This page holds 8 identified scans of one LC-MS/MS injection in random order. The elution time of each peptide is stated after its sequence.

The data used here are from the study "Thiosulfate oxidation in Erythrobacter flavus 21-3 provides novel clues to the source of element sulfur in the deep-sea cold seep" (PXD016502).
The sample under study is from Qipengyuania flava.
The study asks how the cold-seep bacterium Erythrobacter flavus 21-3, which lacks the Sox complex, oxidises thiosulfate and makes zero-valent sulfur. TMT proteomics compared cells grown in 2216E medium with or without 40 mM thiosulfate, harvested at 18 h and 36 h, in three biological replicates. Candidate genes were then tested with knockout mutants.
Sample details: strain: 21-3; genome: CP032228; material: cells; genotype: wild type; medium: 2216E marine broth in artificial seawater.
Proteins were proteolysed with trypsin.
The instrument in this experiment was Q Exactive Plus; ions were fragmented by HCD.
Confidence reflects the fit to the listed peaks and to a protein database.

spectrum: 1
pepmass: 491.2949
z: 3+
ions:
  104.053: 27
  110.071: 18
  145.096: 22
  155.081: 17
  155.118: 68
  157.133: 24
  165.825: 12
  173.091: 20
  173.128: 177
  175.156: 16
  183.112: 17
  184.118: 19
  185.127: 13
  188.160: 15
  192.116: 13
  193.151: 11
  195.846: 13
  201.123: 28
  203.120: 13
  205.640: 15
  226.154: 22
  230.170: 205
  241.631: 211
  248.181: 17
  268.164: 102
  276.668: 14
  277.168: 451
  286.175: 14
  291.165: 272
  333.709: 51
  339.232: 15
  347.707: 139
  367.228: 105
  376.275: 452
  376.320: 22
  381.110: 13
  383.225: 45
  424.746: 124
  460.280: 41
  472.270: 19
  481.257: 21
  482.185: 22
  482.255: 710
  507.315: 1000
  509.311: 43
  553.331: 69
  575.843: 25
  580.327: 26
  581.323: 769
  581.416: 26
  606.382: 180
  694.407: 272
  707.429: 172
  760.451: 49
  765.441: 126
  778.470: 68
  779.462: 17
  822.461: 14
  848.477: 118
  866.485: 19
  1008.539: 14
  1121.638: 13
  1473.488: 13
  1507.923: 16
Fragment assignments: 376.28 -> y1 +K[TMT6plex] | 507.32 -> y2 +M | 606.38 -> y3 +V | 707.43 -> y4 +T | 778.47 -> y5 +A | 553.33 -> y8++ +DVL | 367.23 -> b1 +[TMT6plex]-H | 184.12 -> b1++ | 482.26 -> b2 +D | 241.63 -> b2++ | 581.32 -> b3 +V | 291.17 -> b3++ | 694.41 -> b4 +L | 347.71 -> b4++ | 765.44 -> b5 +A | 383.23 -> b5++ | 866.49 -> b6 +T | 760.45 -> y5-H2O | 848.48 -> b6-H2O | 424.75 -> b6-H2O++ | 339.23 -> a1 | 145.10 -> internal AT-CO | 155.08 -> internal AT-H2O | 157.13 -> internal LA-CO | 173.09 -> internal AT | 173.13 -> internal TV-CO | 183.11 -> internal TV-H2O | 185.13 -> internal LA | 201.12 -> internal TV | 268.16 -> internal LAT-H2O | 286.18 -> internal LAT | 104.05 -> imm M | 110.07 -> imm H | 230.17 -> whole tag
Top candidate: [TMT6plex]-HDVLATVMK[TMT6plex]
Confidence: 0.99
Other possibilities: none
RT: 19.3 min

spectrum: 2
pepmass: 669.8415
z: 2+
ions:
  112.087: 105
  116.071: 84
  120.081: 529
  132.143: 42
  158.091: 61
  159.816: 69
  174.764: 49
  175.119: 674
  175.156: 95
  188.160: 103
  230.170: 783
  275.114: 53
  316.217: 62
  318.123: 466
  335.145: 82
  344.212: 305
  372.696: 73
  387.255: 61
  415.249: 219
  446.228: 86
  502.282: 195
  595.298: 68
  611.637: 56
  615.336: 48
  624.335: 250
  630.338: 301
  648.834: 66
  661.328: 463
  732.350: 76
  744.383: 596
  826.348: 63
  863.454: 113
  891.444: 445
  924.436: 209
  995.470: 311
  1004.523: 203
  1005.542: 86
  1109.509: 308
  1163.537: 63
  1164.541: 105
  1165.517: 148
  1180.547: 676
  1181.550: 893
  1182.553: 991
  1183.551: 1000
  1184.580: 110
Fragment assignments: 175.12 -> y1 +R | 335.15 -> y2 +C[Carbamidomethyl] | 595.30 -> y4 +FI | 924.44 -> y7 +SQN | 995.47 -> y8 +A | 344.21 -> b1 +[TMT6plex]-N | 415.25 -> b2 +A | 502.28 -> b3 +S | 630.34 -> b4 +Q | 744.38 -> b5 +N | 891.44 -> b6 +F | 1004.52 -> b7 +I | 158.09 -> y1-NH3 | 318.12 -> y2-NH3 | 316.22 -> a1 | 387.26 -> a2 | 863.45 -> a6 | 661.33 -> p-NH3++ | 112.09 -> imm R-NH3 | 120.08 -> imm F | 230.17 -> whole tag
Top candidate: [TMT6plex]-NASQNFIC[Carbamidomethyl]R
Confidence: 0.99
Other possibilities: none
RT: 13.6 min

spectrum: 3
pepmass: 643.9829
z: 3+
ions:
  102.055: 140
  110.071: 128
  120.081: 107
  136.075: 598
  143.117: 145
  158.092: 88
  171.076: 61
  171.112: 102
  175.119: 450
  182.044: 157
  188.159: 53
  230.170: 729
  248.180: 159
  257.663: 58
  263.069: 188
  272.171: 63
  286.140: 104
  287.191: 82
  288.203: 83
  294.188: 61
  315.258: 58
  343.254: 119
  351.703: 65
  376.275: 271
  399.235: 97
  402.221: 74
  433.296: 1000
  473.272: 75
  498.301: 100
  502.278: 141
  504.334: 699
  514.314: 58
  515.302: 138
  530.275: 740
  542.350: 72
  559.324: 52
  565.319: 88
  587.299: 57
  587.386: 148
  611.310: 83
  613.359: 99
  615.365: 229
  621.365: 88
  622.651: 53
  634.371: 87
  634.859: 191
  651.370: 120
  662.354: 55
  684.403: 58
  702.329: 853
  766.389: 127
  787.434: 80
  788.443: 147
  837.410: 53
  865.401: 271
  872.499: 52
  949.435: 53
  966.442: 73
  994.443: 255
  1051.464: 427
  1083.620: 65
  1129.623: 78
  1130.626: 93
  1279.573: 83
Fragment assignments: 376.28 -> y1 +K[TMT6plex] | 433.30 -> y2 +G | 504.33 -> y3 +A | 651.37 -> y4 +M[Oxidation] | 766.39 -> y5 +D | 287.19 -> b1 +[TMT6plex]-G | 473.27 -> b2 +W | 865.40 -> b5 +NDY | 994.44 -> b6 +E | 1051.46 -> b7 +G | 1279.57 -> b9 +LD | 872.50 -> y7-CH4SO | 559.32 -> a3 | 837.41 -> a5 | 966.44 -> a6 | 622.65 -> p-CH4SO+++ | 143.12 -> internal GL-CO | 171.11 -> internal GL | 263.07 -> internal DM[Oxidation] | 286.14 -> internal GLD | 102.06 -> imm E | 136.08 -> imm Y | 230.17 -> whole tag
Top candidate: [TMT6plex]-GWNDYEGLDM[Oxidation]AGK[TMT6plex]
Confidence: 0.99
Other possibilities: none
RT: 21.6 min

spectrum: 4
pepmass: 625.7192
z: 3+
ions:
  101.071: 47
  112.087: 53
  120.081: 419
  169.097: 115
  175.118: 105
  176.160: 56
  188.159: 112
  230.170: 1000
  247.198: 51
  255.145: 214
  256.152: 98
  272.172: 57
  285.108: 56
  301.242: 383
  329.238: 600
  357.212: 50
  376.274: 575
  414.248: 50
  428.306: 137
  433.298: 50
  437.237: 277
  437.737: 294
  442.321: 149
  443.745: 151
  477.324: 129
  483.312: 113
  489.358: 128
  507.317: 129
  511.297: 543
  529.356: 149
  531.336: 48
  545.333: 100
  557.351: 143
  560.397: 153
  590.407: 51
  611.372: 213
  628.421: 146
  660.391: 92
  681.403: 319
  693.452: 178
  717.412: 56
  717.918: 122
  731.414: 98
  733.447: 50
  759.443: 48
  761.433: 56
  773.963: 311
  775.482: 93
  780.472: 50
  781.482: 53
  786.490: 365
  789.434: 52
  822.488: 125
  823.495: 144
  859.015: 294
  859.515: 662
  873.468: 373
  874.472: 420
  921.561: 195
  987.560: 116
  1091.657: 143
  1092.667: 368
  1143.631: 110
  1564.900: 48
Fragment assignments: 376.27 -> y1 +K[TMT6plex] | 489.36 -> y2 +I | 560.40 -> y3 +A | 786.49 -> y5 +PE | 717.41 -> y11++ | 773.96 -> y12++ +L | 329.24 -> b1 +[TMT6plex]-V | 442.32 -> b2 +L | 529.36 -> b3 +S | 628.42 -> b4 +V | 775.48 -> b5 +F | 545.33 -> b8++ +GTR | 301.24 -> a1 | 112.09 -> imm R-NH3 | 120.08 -> imm F | 230.17 -> whole tag
Top candidate: [TMT6plex]-VLSVFGTRPEAIK[TMT6plex]
Confidence: 0.99
Other possibilities: none
Likely co-fragmented peptide: [TMT6plex]-VVEGFLK[TMT6plex], charge 2, m/z 625.40; its peaks: 428.31 -> b2 | 557.35 -> b3 | 693.45 -> y4 | 761.43 -> b5 | 822.49 -> y5 | 921.56 -> y6
RT: 24.7 min

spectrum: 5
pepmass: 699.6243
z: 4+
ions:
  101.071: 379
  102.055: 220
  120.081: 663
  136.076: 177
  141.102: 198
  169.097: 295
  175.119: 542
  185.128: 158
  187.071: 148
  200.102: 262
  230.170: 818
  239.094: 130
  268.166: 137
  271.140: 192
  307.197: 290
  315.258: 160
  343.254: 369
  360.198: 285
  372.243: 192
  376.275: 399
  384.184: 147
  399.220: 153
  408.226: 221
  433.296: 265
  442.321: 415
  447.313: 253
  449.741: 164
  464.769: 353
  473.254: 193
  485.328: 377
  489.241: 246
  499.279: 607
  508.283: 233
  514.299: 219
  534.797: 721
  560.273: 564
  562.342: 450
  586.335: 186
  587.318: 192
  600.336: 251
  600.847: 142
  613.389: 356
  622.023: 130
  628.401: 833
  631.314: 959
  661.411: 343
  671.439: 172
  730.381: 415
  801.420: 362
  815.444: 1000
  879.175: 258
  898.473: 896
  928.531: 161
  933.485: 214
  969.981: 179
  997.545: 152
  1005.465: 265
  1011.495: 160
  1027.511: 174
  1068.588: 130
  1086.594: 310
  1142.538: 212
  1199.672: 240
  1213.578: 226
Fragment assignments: 175.12 -> y1 +R | 360.20 -> y3 +AN | 489.24 -> y4 +E | 560.27 -> y5 +A | 631.31 -> y6 +A | 730.38 -> y7 +V | 801.42 -> y8 +A | 898.47 -> y9 +P | 449.74 -> y9++ | 1027.51 -> y10 +E | 1142.54 -> y11 +D | 1213.58 -> y12 +A | 372.24 -> b2 +[TMT6plex]-AA | 485.33 -> b3 +L | 613.39 -> b4 +Q | 815.44 -> b6 +SD | 928.53 -> b7 +I | 1086.59 -> b9 +SA | 1199.67 -> b10 +L | 997.55 -> b8-H2O | 1068.59 -> b9-H2O | 268.17 -> internal PAV | 271.14 -> internal AAQ | 101.07 -> imm Q | 102.06 -> imm E | 230.17 -> whole tag
Top candidate: [TMT6plex]-AALQSDISALIAAQADEPAVAAEANR
Confidence: 0.99
Other possibilities: none
RT: 30.5 min

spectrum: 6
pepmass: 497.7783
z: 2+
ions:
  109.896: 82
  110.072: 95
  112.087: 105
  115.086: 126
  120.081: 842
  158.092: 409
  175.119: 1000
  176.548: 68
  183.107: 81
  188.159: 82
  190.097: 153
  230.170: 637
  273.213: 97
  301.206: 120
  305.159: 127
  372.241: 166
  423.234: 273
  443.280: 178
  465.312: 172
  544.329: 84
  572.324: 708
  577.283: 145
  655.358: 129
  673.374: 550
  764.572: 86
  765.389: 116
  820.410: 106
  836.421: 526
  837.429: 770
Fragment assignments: 175.12 -> y1 +R | 423.23 -> y3 +TF | 301.21 -> b1 +[TMT6plex]-A | 372.24 -> b2 +A | 443.28 -> b3 +A | 572.32 -> b4 +E | 673.37 -> b5 +T | 158.09 -> y1-NH3 | 305.16 -> y2-NH3 | 655.36 -> b5-H2O | 273.21 -> a1 | 544.33 -> a4 | 112.09 -> imm R-NH3 | 120.08 -> imm F | 230.17 -> whole tag
Top candidate: [TMT6plex]-AAAETFR
Confidence: 0.99
Other possibilities: none
RT: 11.0 min

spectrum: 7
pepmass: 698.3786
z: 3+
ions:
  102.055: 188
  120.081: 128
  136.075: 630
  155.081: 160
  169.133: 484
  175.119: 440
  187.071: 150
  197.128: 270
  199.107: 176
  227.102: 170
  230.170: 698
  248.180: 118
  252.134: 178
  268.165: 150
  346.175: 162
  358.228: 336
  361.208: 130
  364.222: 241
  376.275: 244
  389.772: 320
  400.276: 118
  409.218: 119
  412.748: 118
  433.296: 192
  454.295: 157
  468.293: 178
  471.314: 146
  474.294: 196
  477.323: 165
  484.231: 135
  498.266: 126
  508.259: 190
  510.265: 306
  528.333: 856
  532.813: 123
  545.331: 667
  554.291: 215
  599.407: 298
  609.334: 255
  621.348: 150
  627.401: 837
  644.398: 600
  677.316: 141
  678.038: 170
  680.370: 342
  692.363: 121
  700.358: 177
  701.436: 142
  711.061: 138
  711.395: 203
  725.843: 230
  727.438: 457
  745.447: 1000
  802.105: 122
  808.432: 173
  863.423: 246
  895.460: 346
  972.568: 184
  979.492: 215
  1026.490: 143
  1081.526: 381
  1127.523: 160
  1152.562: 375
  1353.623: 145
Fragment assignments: 175.12 -> y1 +R | 409.22 -> y3 +YA | 510.27 -> y4 +T | 609.33 -> y5 +V | 680.37 -> y6 +A | 808.43 -> y7 +Q | 895.46 -> y8 +S | 1081.53 -> y10 +GE | 1152.56 -> y11 +A | 361.21 -> b1 +[TMT6plex]-M | 474.29 -> b2 +L | 545.33 -> b3 +A | 644.40 -> b4 +V | 745.45 -> b5 +T | 727.44 -> b5-H2O | 268.17 -> internal PVA | 102.06 -> imm E | 136.08 -> imm Y | 230.17 -> whole tag
Top candidate: [TMT6plex]-MLAVTPVAGESQAVTYAR
Confidence: 0.99
Other possibilities: none
RT: 22.7 min

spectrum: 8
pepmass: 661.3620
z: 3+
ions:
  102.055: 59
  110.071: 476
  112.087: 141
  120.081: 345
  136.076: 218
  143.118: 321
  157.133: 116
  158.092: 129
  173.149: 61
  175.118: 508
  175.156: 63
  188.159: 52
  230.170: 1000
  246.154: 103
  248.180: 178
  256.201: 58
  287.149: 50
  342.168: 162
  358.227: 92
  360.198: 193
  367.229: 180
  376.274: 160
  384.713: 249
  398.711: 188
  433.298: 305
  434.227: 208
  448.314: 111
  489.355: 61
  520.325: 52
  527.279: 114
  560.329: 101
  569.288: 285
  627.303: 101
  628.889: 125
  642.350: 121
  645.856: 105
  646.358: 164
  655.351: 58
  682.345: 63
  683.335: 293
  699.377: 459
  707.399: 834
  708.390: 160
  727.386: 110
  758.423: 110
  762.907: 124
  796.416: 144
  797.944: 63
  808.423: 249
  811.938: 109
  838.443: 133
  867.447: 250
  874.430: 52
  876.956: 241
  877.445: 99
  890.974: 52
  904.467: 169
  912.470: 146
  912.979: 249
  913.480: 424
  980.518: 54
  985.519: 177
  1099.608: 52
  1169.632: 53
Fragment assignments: 175.12 -> y1 +R | 246.15 -> y2 +A | 360.20 -> y3 +N | 699.38 -> y6 +PLE | 707.40 -> y13++ | 808.42 -> y15++ +SD | 367.23 -> b1 +[TMT6plex]-H | 569.29 -> b3 +SD | 683.34 -> b5 +GG | 342.17 -> b5++ | 796.42 -> b6 +I | 398.71 -> b6++ | 867.45 -> b7 +A | 434.23 -> b7++ | 980.52 -> b8 +L | 642.35 -> b10++ +FR | 811.94 -> b13++ +PLE | 158.09 -> y1-NH3 | 682.35 -> y6-NH3 | 838.44 -> y7-NH3 | 985.52 -> y8-NH3 | 1169.63 -> y10-NH3 | 655.35 -> p-H2O+++ | 102.06 -> imm E | 110.07 -> imm H | 112.09 -> imm R-NH3 | 120.08 -> imm F | 230.17 -> whole tag
Top candidate: [TMT6plex]-HSDGGIALFRPLENAR
Confidence: 0.99
Other possibilities: none
RT: 20.6 min